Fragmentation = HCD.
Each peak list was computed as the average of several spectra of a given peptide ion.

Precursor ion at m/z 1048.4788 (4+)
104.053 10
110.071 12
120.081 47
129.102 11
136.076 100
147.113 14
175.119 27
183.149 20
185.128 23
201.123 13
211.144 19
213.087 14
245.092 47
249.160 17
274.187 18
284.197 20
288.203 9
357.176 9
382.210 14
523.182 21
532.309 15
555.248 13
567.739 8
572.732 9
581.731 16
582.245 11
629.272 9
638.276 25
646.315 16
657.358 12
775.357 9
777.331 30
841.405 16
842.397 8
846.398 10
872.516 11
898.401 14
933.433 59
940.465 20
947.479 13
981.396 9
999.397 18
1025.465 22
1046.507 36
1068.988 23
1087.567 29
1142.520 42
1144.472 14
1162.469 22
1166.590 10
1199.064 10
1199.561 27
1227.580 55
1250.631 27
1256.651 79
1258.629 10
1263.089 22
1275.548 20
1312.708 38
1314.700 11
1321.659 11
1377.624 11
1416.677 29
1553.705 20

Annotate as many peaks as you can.
y1 = 175.119 | y2 = 274.187 | y5 = 646.315 | y6 = 775.357 | y7 = 846.398 | y8 = 933.433 | y9 = 1046.507 | y11 = 1256.651 | y12 = 1416.677 | y17^2+ = 1025.465 | y18^2+ = 1068.988 | y19^2+ = 1142.520 | y20^2+ = 1199.064 | y21^2+ = 1227.580 | y22^2+ = 1263.089 | y22^3+ = 842.397 | b9 = 999.397 | b10 = 1162.469 | b10^2+ = 581.731 | b11 = 1275.548 | b11^2+ = 638.276 | b13^2+ = 777.331 | b9-H2O = 981.396 | b10-H2O^2+ = 572.732 | internal PI-CO = 183.149 | internal LA = 185.128 | internal LS = 201.123 | internal PI = 211.144 | internal DLAG = 357.176 | internal YLYD = 555.248 | imm(M) = 104.053 | imm(H) = 110.071 | imm(F) = 120.081 | imm(Y) = 136.076 | y20^2+ M+1 = 1199.561

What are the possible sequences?
EGTPHVM(ox)C(cam)AYLYDLAGLFSGFYEHC(cam)PILSAENEEVR (99%)